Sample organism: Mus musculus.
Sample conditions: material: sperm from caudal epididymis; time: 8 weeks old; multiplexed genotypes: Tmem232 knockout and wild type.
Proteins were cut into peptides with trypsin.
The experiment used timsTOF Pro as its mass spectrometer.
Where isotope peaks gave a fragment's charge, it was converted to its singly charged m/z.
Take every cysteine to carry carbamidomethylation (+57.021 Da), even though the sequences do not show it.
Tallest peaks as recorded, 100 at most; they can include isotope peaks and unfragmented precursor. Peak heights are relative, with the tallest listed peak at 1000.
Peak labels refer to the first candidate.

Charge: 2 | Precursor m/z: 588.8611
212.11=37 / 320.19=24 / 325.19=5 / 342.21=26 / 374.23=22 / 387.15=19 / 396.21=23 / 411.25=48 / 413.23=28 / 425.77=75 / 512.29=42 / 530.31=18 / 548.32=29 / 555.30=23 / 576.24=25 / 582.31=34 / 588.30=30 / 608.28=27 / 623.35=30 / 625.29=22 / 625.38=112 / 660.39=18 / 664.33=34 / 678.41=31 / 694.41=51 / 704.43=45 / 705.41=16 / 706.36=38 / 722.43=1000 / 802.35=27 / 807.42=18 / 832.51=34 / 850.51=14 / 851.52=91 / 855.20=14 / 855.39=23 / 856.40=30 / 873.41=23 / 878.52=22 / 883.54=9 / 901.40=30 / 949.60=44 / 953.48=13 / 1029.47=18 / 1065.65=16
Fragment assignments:
m/z 342.21: int. NVK
m/z 413.23: y3
m/z 425.77: y7^2
m/z 512.29: y4
m/z 548.32: int. PLVTH
m/z 625.38: y5
m/z 704.43: y6-H2O
m/z 705.41: y6-NH3
m/z 722.43: y6
m/z 832.51: y7-H2O
m/z 949.60: y8
Sequence: LNVKPLVTHR (99%)
Modified residues: none
Molecular formula: C53H93N17O13
Calculated mass: 1175.7139 Da
Precursor mass error: -5.3 ppm
Share of listed intensity explained: 61%
Cleavages seen: 6 of 9
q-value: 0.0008
Protein match: Sorbitol dehydrogenase (Sord, Q64442)
Protein positions: 316-325
Species: Mus musculus
Observed mass: 1175.708 Da